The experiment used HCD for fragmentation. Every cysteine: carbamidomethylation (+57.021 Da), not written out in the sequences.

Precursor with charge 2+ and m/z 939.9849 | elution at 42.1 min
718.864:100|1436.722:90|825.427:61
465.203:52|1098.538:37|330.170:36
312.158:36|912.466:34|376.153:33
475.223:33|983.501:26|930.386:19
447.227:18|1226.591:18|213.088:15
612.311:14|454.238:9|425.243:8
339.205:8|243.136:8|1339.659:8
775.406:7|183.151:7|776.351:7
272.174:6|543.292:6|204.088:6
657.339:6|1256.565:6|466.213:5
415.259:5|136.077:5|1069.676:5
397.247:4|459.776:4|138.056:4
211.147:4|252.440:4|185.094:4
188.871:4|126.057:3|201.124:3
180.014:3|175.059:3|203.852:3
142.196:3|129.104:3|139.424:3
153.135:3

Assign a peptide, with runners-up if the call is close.
1. LESLPLQDASPAGGPSSPR (0.99)

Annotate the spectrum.
mz,ion
272.174,y2
543.292,y5
657.339,y7
825.427,y9
912.466,y10
983.501,y11
1098.538,y12
1226.591,y13
1339.659,y14
1436.722,y15
718.864,y15²⁺
775.406,y16²⁺
243.136,b2
330.170,b3
312.158,b3-H2O
425.243,b4-H2O
183.151,int(LP-CO)
185.094,int(SP)
201.124,int(SL)
211.147,int(LP)
339.205,int(PLQ)

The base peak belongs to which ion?
At m/z 718.864 the ion is y15²⁺, which denotes the last 15 residues (PLQDASPAGGPSSPR), charge 2+.